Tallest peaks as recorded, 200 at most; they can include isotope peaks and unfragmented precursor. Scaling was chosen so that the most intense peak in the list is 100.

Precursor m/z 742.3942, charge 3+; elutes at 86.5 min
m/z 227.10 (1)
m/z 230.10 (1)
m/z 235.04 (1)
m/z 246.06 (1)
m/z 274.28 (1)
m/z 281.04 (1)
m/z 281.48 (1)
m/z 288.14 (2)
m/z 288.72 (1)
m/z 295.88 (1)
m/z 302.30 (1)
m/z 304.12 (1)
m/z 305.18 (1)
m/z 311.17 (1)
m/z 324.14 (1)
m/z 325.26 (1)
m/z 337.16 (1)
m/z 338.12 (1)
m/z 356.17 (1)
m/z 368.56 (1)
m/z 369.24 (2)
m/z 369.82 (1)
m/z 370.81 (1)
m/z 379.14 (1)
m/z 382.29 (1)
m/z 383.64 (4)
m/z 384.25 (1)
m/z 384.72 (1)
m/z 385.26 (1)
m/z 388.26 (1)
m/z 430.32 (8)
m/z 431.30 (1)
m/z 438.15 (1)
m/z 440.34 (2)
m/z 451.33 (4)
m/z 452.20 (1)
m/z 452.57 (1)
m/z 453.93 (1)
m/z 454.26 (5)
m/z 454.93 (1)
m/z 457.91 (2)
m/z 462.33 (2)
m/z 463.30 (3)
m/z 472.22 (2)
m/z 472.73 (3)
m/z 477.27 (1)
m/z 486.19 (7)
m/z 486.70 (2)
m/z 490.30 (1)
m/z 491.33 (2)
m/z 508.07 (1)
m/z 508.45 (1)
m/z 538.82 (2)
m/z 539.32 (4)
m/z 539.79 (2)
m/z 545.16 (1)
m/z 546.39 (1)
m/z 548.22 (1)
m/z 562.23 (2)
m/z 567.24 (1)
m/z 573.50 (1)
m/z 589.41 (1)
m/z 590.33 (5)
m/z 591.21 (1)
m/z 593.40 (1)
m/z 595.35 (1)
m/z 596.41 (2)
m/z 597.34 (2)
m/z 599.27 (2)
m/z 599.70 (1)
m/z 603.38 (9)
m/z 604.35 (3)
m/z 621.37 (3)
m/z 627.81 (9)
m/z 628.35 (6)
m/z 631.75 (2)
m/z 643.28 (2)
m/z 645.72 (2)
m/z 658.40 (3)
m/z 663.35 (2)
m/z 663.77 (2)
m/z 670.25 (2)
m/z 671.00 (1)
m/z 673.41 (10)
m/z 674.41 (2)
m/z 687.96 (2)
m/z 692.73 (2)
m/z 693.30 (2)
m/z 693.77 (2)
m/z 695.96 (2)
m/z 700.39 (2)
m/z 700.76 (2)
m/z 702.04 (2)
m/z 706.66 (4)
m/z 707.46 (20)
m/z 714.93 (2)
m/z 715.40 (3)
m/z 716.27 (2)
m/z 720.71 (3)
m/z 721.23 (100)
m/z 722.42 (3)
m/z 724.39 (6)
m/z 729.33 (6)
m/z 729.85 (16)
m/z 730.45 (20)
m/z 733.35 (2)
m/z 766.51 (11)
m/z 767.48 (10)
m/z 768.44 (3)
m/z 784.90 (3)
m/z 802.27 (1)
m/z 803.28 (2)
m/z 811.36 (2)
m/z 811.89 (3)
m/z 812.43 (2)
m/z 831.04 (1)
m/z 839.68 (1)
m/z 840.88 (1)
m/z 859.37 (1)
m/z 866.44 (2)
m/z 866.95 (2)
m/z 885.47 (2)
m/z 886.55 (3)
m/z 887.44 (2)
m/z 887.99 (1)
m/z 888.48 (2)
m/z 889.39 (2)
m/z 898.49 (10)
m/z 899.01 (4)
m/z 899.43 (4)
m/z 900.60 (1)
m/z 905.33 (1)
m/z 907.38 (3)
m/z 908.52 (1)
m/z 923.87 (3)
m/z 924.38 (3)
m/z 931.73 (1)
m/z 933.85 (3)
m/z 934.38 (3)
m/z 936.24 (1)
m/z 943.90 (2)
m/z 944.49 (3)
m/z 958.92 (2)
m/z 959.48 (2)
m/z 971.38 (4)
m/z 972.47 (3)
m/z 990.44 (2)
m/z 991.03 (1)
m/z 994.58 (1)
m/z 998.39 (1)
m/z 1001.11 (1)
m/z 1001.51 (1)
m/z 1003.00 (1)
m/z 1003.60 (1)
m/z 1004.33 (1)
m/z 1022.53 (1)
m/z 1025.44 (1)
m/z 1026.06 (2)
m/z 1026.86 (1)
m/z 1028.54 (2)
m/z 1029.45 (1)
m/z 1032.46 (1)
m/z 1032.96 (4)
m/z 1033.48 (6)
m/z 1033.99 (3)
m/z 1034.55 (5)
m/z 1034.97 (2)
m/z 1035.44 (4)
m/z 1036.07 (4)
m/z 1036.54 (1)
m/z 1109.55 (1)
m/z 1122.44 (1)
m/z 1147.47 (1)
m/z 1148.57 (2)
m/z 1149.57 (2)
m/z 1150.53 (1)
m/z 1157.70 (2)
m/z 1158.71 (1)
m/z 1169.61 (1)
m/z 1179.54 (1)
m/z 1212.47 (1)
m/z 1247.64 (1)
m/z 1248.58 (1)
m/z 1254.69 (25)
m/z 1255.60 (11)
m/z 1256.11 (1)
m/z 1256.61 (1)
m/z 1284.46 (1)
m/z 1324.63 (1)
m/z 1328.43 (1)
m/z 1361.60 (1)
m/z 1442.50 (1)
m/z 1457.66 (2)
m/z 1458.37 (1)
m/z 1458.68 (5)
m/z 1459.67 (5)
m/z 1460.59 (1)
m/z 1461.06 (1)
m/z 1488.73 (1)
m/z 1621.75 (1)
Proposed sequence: [TMTpro]-WVM[Oxidation]PHPEEQLLDALAR (highly likely)
PTMs: a TMTpro tag on the N-terminus and oxidation on M3
Elemental formula: C94[13C]7H158N24[15N]2O28S
Calculated monoisotopic mass: 2224.1635 Da
Mass error: -1.2 ppm
Species: Streptomyces formicae
Interpreted peaks:
* 430.32 = y4
* 658.40 = y6
* 1028.54 = y9
* 1254.69 = y11
* 627.81 = y11++
* 590.33 = b2
* 971.38 = b5
* 898.49 = b12++
* 463.30 = a1
* 431.30 = y4 13C
* 591.21 = b2 13C
* 972.47 = b5 13C
* 1029.45 = y9 13C
* 1255.60 = y11 13C

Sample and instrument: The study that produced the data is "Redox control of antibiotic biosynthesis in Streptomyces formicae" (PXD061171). The specimen is from Streptomyces formicae. Conditions of this sample: material: whole-cell biomass; medium: SFM agar; time: 5 days growth. Digest: trypsin. Mass spectrometer Orbitrap Eclipse, fragmentation CID. The fragment scans are low resolution (about ±0.5 m/z).